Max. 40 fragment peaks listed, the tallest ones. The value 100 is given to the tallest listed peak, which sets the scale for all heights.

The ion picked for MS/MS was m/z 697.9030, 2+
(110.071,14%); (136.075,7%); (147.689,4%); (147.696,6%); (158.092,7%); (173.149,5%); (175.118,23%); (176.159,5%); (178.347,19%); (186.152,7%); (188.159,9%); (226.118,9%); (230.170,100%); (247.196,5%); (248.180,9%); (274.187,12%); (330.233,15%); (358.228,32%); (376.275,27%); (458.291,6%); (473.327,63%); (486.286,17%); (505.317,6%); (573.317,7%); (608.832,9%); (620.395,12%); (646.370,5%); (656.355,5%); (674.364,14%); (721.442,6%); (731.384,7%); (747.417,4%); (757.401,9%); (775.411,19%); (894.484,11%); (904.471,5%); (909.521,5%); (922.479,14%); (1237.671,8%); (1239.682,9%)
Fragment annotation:
cleaved tag	230.170
a1	330.233
b1	358.228
y1	376.275
a2	458.291
y2	473.327
b2	486.286
b3	573.317
y3	620.395
a4	646.370
b4-H2O	656.355
b4	674.364
y4	721.442
a5	747.417
b5-H2O	757.401
b5	775.411
a6	894.484
b6-H2O	904.471
y6	909.521
b6	922.479
Shortlist: {"(tmt)-QQSTTFPK(tmt)": "firm"}
PTMs: a TMT 6/10/11-plex tag on the N-terminus and a TMT 6/10/11-plex tag on K8
Elemental formula: C57[13C]8H105N13[15N]2O18
Calculated mass: 1393.7971 Da
Matched intensity: 68%
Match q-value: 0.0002
Protein match: Zinc finger protein 644 (ZNF644, Q9H582)
Observed mass: 1393.791 Da

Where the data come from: The study's record names Homo sapiens and Mus musculus. Sample conditions: material: patient-derived xenograft tumor; clinical group: ER-positive breast cancer; fraction: 04. Digest: trypsin. Data were collected with HCD fragmentation on LTQ Orbitrap.